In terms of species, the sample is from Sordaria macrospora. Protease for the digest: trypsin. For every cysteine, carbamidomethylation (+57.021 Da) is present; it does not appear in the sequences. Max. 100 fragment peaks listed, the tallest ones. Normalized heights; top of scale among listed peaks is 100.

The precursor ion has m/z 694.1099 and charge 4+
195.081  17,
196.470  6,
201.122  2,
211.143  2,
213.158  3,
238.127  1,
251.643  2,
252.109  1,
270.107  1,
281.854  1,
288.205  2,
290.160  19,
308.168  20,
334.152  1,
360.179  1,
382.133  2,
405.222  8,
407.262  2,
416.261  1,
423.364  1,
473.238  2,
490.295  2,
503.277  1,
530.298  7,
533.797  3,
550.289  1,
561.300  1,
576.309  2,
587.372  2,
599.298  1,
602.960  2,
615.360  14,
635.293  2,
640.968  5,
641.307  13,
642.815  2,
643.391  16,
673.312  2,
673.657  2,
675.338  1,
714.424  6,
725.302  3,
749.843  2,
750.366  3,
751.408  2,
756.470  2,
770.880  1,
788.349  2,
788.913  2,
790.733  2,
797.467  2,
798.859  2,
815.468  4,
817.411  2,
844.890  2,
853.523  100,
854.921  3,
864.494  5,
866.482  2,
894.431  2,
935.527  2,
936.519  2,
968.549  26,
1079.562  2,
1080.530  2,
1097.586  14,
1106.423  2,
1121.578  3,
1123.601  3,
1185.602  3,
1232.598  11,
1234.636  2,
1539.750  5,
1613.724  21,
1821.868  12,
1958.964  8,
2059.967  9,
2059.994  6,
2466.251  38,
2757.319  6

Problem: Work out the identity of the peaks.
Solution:
288.205,y2 +IR
416.261,y3 +Q
530.298,y4 +N
643.391,y5 +L
756.470,y6 +I
853.523,y7 +P
968.549,y8 +D
1097.586,y9 +E
1234.636,y10 +H
675.338,y11(2+) +D
788.913,y13(2+) +LN
1821.868,y15 +NM
1958.964,y16 +H
2059.994,y17 +T
2466.251,y21
308.168,b3 +HGL
405.222,b4 +P
251.643,b5(2+) +P
615.360,b6 +I
714.424,b7 +V
815.468,b8 +T
533.797,b10(2+) +HN
1539.750,b14
640.968,b17(3+) +HED
673.312,b18(3+) +P
290.160,b3-18
797.467,b8-18
894.431,b16-18(2+)
201.122,int. VT
211.143,int. LP
213.158,int. IV
252.109,int. HN
382.133,int. DHE
407.262,int. PPIV

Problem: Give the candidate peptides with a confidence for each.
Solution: HGLPPIVTHNMLNDHEDPILNQIR 0.99

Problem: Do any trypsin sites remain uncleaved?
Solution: No.